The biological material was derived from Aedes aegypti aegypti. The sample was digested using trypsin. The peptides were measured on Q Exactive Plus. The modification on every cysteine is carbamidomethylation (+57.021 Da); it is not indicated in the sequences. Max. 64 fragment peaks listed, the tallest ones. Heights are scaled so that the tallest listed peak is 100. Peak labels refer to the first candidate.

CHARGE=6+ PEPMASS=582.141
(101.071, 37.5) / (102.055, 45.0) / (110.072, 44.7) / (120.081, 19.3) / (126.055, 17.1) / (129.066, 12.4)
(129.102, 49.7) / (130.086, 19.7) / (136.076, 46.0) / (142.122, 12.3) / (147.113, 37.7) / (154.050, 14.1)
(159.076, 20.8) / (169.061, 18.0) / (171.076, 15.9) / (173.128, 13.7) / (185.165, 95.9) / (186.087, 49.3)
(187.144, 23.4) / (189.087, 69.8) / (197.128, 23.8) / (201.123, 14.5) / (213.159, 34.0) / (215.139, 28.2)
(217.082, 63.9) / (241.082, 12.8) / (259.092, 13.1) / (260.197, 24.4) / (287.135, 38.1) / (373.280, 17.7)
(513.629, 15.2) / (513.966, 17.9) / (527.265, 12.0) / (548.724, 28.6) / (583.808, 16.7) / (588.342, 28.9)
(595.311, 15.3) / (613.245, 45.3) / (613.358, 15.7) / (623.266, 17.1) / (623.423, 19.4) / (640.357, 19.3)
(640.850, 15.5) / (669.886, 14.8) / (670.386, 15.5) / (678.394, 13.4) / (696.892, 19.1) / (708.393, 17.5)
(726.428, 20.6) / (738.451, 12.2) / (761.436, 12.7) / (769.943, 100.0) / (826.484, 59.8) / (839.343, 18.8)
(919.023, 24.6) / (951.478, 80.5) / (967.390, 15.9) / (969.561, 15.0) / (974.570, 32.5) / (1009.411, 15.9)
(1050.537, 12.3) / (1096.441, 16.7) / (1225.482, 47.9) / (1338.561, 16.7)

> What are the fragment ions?
147.113 [y1 +K], 260.197 [y2 +L], 373.280 [y3 +L], 187.144 [y3^2], 623.423 [y5 +HL], 738.451 [y6 +D], 974.570 [y8 +HV], 669.886 [y11^2 +NHL], 726.428 [y12^2 +L], 769.943 [y13^2 +S], 513.629 [y13^3], 826.484 [y14^2 +I], 919.023 [y16^2 +GQ], 217.082 [b2 +SE], 623.266 [b5 +YKD], 839.343 [b7 +TD], 967.390 [b8 +Q], 1096.441 [b9 +E], 548.724 [b9^2], 1225.482 [b10 +E], 613.245 [b10^2], 1338.561 [b11 +L], 129.102 [y1-H2O], 130.086 [y1-NH3], 761.436 [y13-NH3^2], 189.087 [a2], 159.076 [int. TG], 173.128 [int. IS-CO], 185.165 [int. LV-CO], 186.087 [int. GQ], 197.128 [int. LT-H2O], 201.123 [int. IS], 213.159 [int. LV], 215.139 [int. LT], 241.082 [int. EE-H2O], 259.092 [int. EE], 287.135 [int. TGQ], 101.071 [immonium Q], 102.055 [immonium E], 110.072 [immonium H], 136.076 [immonium Y], 513.966 [y13^3 M+1], 670.386 [y11^2 M+1]

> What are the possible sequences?
SEYKDTDQEELVLTGQISLNHLHVDHLLLK
Reliability: 99%
Competing matches: -

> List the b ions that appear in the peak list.
b2, b5, b7, b8, b9, b10 and b11.

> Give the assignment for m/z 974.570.
The identity of the m/z 974.570 peak is y8: the last 8 residues (HVDHLLLK), charge 1+.

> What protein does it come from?
AAEL008829-PA (AaeL_AAEL008829, A0A1S4FKP5), residues 1110 to 1139.